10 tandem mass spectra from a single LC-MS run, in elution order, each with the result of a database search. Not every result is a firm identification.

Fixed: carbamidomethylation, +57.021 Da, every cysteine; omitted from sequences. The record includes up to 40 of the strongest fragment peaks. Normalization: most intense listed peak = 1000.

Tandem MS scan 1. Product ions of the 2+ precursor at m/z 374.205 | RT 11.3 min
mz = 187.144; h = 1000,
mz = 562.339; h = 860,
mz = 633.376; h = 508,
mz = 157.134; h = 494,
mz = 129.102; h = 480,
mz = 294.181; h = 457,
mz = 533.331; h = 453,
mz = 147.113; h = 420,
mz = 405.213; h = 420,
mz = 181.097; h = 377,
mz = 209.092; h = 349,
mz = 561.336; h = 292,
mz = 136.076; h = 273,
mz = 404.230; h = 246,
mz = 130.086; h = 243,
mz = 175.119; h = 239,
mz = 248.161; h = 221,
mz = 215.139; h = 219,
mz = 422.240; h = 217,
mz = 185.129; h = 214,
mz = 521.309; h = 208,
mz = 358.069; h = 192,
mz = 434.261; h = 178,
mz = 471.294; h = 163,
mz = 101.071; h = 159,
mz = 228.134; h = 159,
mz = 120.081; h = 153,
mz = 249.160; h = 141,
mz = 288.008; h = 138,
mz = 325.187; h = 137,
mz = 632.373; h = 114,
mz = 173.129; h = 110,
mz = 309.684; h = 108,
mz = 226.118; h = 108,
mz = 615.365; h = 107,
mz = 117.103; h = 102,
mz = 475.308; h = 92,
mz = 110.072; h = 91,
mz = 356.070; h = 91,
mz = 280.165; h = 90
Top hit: no confident match

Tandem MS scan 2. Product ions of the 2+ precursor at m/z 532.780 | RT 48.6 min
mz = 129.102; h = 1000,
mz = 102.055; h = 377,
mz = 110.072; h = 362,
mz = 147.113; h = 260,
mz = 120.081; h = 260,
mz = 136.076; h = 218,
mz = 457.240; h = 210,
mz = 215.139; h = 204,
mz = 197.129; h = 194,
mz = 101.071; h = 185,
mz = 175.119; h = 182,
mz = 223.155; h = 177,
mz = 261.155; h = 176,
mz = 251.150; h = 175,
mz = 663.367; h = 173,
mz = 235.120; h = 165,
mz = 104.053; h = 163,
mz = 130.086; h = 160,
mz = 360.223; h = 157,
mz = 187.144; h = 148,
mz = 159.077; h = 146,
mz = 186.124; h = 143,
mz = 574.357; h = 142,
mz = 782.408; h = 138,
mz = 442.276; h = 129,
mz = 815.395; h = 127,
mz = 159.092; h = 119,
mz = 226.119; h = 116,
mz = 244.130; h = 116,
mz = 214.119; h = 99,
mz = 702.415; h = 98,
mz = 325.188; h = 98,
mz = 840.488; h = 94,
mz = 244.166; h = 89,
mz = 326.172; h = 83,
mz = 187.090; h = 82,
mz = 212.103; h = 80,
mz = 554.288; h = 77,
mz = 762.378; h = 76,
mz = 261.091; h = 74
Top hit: none found

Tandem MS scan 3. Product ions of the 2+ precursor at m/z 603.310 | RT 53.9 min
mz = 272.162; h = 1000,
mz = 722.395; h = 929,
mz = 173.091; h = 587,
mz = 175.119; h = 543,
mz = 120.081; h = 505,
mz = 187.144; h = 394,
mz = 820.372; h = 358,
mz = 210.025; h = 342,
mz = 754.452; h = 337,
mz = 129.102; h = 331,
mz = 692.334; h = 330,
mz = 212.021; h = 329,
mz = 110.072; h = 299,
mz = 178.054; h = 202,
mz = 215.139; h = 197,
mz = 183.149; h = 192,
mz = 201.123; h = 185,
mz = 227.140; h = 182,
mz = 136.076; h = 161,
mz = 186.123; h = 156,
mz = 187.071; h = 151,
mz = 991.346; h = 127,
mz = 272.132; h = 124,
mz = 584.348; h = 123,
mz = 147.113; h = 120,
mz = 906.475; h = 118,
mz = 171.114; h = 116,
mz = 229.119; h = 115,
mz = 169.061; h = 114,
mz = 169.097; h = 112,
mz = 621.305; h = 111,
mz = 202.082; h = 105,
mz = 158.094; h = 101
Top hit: unassigned

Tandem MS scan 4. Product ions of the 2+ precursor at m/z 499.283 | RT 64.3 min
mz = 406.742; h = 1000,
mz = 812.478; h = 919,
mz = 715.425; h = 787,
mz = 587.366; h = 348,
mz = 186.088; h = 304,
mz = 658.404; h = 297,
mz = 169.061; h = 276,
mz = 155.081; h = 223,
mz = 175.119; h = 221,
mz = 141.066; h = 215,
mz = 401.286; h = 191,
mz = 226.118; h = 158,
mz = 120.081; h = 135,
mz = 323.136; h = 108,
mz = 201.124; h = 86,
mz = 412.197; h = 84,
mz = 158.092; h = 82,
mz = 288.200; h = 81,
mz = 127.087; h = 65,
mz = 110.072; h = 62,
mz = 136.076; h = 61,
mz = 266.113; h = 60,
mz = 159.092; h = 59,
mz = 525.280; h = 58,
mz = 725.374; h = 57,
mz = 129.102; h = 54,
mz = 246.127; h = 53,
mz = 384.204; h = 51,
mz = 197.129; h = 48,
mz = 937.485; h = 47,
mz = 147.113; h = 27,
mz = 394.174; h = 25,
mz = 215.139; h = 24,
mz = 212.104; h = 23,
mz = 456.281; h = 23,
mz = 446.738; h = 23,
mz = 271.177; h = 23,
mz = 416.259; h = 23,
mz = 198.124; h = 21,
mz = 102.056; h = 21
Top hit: ANPGAWILR
ID confidence: very high
Mods: none
Calculated monoisotopic mass: 996.5505 Da
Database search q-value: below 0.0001
Marked peaks:
175.119: y1
288.200: y2
401.286: y3
587.366: y4
658.404: y5
715.425: y6
812.478: y7
406.742: y7^2+
186.088: b2
271.177: y2-NH3
169.061: b2-NH3
266.113: b3-NH3
323.136: b4-NH3
394.174: b5-NH3
158.092: a2
127.087: PG-CO internal
155.081: PG internal
212.104: NP internal
226.118: PGA internal
412.197: PGAW internal
525.280: PGAWI internal
159.092: imm(W)

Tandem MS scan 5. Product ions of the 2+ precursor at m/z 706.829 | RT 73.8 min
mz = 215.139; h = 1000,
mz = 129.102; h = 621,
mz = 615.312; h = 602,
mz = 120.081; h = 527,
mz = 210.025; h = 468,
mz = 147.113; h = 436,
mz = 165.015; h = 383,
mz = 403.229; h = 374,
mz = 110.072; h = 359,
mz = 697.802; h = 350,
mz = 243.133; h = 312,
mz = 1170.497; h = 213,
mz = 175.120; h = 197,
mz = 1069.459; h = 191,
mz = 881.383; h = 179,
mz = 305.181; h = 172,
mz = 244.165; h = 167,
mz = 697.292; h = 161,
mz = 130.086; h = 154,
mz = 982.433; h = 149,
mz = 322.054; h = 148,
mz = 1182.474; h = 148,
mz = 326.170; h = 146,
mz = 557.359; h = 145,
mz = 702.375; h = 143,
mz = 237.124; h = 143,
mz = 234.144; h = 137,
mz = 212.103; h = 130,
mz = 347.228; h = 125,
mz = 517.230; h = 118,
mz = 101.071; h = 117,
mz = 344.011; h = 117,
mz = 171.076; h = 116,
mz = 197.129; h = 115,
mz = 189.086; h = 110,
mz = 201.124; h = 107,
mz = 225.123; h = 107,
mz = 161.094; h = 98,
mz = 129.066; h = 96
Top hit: unknown

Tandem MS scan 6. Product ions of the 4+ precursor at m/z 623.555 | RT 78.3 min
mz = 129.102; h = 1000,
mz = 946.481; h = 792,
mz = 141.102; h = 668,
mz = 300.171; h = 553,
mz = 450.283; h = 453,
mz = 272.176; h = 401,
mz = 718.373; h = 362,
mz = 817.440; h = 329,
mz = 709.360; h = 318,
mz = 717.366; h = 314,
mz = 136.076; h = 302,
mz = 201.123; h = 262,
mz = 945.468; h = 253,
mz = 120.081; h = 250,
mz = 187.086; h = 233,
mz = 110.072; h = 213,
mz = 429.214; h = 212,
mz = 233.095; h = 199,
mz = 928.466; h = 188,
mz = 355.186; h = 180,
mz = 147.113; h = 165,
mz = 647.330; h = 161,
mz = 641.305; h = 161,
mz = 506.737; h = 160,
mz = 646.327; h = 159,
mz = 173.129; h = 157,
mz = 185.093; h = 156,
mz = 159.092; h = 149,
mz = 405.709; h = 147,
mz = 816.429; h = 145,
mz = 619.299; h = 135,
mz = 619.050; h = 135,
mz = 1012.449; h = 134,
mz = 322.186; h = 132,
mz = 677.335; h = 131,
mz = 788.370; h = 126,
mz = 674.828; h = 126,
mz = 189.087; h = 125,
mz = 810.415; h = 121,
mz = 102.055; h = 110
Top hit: no confident match

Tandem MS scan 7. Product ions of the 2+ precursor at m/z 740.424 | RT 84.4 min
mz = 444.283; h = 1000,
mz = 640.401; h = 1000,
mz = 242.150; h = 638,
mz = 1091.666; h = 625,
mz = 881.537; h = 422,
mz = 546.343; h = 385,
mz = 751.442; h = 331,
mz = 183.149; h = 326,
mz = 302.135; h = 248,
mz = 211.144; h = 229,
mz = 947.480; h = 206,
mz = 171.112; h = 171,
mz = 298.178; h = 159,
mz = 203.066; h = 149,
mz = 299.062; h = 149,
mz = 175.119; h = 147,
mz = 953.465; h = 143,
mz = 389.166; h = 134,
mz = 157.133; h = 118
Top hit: SDVSPIIQPVPSIK
ID confidence: high
Mods: none
Calculated monoisotopic mass: 1478.8344 Da
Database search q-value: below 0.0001
Marked peaks:
444.283: y4
640.401: y6
881.537: y8
1091.666: y10
546.343: y10^2+
203.066: b2
302.135: b3
389.166: b4
751.442: y7-NH3
183.149: PI-CO internal
211.144: PI internal
242.150: IQ internal
298.178: SPI internal

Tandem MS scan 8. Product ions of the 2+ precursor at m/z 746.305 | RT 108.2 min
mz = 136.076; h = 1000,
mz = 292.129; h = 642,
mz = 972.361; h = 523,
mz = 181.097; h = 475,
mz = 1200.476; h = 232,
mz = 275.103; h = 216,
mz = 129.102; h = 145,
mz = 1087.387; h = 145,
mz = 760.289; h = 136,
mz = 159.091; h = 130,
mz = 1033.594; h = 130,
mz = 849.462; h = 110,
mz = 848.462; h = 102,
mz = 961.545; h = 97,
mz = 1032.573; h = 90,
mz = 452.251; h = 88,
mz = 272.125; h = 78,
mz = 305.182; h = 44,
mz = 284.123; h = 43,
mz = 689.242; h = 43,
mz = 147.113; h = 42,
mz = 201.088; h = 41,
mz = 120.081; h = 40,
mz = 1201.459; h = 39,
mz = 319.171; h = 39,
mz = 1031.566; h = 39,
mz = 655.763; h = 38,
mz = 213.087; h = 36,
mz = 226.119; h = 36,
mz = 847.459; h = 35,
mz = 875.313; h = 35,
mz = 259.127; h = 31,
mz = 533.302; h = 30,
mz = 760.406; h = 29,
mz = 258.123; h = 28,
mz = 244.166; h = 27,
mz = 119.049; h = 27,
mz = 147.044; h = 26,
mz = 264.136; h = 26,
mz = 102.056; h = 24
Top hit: no peptide assigned

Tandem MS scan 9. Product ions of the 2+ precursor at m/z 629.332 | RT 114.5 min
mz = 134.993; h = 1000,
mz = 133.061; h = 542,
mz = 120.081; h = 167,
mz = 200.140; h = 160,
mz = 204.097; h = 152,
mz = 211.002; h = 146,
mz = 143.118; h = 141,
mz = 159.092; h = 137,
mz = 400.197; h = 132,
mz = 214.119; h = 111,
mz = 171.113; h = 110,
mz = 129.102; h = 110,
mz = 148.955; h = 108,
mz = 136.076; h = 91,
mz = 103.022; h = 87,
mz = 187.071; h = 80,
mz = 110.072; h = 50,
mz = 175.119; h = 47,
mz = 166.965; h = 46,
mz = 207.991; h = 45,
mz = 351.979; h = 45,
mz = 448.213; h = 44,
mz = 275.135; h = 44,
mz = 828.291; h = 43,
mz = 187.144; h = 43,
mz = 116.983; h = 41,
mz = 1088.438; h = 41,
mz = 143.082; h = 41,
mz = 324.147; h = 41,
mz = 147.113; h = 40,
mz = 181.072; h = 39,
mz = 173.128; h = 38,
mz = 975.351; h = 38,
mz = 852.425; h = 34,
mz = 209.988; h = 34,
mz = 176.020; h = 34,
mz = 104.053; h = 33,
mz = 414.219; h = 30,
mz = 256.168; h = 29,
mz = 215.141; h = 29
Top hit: none found

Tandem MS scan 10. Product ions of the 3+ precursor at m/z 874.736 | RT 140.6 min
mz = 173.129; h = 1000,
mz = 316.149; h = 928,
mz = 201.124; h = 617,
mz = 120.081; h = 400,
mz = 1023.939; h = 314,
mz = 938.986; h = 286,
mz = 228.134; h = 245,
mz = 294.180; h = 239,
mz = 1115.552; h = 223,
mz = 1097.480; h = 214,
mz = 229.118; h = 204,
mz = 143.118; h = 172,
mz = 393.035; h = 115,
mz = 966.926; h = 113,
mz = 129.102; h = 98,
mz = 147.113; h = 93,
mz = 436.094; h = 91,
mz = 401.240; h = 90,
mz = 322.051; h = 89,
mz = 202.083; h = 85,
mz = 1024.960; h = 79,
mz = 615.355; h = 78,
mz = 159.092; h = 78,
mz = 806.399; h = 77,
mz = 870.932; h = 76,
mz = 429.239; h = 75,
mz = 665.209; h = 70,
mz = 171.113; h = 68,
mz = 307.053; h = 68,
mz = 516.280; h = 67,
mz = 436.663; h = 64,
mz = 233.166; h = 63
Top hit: unassigned

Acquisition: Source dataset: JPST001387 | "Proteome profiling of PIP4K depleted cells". The sample originates from Homo sapiens. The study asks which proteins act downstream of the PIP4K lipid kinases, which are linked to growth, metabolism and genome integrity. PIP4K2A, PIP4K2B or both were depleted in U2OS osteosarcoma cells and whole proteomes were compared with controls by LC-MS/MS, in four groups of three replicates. U2OS cells depleted of PIP4K2A, PIP4K2B or both; proteome digestion and LC-MS/MS on a Q Exactive. Experimental condition: strain: U2OS; material: cells. Peptides were generated by digestion with trypsin. Spectrometer: Q Exactive.